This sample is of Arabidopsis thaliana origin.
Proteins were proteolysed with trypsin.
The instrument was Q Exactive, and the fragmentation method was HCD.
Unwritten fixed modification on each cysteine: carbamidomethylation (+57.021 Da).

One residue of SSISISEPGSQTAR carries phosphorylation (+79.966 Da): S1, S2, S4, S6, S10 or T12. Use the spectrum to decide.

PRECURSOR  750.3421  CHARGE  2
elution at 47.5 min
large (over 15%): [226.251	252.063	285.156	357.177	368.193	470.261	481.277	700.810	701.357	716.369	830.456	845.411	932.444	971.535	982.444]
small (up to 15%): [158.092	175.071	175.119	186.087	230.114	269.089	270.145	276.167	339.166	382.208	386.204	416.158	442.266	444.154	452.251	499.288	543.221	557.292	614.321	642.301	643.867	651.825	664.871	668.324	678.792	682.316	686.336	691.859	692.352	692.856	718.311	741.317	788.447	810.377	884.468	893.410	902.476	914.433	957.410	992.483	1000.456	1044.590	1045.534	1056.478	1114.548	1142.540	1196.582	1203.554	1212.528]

b2 at 175.071 and y11 at 1212.528 will fit S4 but will not fit S2. A modification at S4 accounts for y9 at 932.444 and y10 at 1045.534, whereas one at S6 does not. Checked against b2 at 175.071 and y11 at 1212.528: S4 fits, no fit for S1. The modification is assigned to S4: SSIS(ph)ISEPGSQTAR.

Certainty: 99%
Ion assignments:
158.09 y1-NH3
175.07 b2
175.12 y1
230.11 internal QT
270.15 b3-H2O
357.18 b4-H3PO4
470.26 b5-H3PO4
557.29 b6-H3PO4
614.32 y12-H3PO4++
686.34 b7-H3PO4
701.36 prec-H3PO4++
716.37 y7
845.41 y8
914.43 y9-H2O
932.44 y9
1045.53 y10
1114.55 y11-H3PO4
1212.53 y11